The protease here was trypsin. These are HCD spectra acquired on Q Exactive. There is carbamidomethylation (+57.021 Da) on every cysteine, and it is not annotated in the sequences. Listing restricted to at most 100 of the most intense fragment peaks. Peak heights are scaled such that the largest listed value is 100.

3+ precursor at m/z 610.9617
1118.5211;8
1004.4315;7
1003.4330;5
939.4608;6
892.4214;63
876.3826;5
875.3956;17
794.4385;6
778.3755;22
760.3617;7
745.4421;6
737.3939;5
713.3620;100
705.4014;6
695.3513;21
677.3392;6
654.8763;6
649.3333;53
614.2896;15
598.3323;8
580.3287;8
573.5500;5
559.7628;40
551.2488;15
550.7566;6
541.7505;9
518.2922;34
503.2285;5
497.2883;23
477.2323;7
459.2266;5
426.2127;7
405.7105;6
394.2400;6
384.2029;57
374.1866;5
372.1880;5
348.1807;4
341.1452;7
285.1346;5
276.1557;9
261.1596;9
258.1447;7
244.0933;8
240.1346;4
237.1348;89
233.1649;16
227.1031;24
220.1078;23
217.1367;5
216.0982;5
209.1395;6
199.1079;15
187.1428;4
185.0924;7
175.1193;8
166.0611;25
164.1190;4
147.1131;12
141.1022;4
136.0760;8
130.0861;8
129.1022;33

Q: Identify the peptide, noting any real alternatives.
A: VHFLTDPENEMK[GG]EK, almost certain, 99%

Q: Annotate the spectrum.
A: 147.1131 (y1 +K), 276.1557 (y2 +E), 518.2922 (y3 +K[GG]), 649.3333 (y4 +M), 778.3755 (y5 +E), 892.4214 (y6 +N), 1118.5211 (y8 +PE), 559.7628 (y8(2+)), 237.1348 (b2 +VH), 384.2029 (b3 +F), 497.2883 (b4 +L), 598.3323 (b5 +T), 713.3620 (b6 +D), 405.7105 (b7(2+) +P), 939.4608 (b8 +E), 129.1022 (y1-18), 130.0861 (y1-17), 258.1447 (y2-18), 760.3617 (y5-18), 875.3956 (y6-17), 1004.4315 (y7-17), 550.7566 (y8-18(2+)), 551.2488 (y8-17(2+)), 580.3287 (b5-18), 695.3513 (b6-18), 348.1807 (b6-18(2+)), 209.1395 (a2), 199.1079 (internal PE-28), 216.0982 (internal EN-28), 227.1031 (internal PE), 233.1649 (internal FL-28), 244.0933 (internal EN), 261.1596 (internal FL), 285.1346 (internal HF), 341.1452 (internal PEN), 372.1880 (internal K[GG]E), 374.1866 (internal MK[GG]), 477.2323 (internal FLTD), 503.2285 (internal EMK[GG])

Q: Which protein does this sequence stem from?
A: Tumor necrosis factor alpha-induced protein 3 (Tnfaip3, Q60769), residues 288 to 301.

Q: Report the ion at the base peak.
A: m/z 713.3620 is labelled b6, which refers to the first 6 residues (VHFLTD), charge 1+.